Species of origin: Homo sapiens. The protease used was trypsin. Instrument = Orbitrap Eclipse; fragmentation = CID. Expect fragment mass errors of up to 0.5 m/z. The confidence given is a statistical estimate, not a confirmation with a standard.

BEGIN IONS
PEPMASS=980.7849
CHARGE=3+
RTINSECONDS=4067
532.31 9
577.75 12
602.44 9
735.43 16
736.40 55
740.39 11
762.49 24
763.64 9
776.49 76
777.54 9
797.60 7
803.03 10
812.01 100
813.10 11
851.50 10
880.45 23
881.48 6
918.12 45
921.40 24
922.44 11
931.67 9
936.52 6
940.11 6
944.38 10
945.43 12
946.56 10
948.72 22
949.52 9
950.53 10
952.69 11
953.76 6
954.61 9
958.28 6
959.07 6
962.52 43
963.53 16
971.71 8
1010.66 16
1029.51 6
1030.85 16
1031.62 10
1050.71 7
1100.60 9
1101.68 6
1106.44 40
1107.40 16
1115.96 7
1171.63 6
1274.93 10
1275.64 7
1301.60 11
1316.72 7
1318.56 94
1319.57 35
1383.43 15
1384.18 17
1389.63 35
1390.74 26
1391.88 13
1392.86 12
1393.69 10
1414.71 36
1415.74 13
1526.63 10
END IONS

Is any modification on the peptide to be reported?
Yes. Modification list: a TMTpro tag on the N-terminus, carbamidomethylation on C7, carbamidomethylation on C18 and carbamidomethylation on C20.

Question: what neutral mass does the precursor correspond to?
The m/z less the proton mass (1.00728), all multiplied by 3, is 2939.333 Da.

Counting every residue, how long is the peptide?
Residue count: 22.

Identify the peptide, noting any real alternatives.
(tmtpro)-SPLYDNC(cam)FLHAPDGQPLC(cam)TC(cam)DR, 0.99

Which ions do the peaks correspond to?
602.44 is b3, 776.49 is b10++, 803.03 is b11-H2O++, 812.01 is b11++, 851.50 is b12-H2O++, 880.45 is b5, 881.48 is b5 13C, 918.12 is b13++, 921.40 is y7, 922.44 is y7 13C, 1010.66 is b15++, 1030.85 is y17++, 1106.44 is y9, 1107.40 is y9 13C, 1115.96 is b17++, 1274.93 is y21++, 1301.60 is b8, 1318.56 is y11, 1319.57 is y11 13C, 1389.63 is y12, 1390.74 is y12 13C, 1414.71 is b9, 1415.74 is b9 13C, 1526.63 is y13

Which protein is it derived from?
Exonuclease 3'-5' domain-containing protein 2 (EXD2, Q9NVH0), residues 352 to 373.

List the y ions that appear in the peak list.
y7, y9, y11, y12, y13, y17 and y21.

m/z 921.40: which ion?
Peak at m/z 921.40, assigned y7: the last 7 residues (PLCTCDR), charge 1+.

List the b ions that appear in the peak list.
b3, b5, b8, b9, b10, b11, b13, b15 and b17.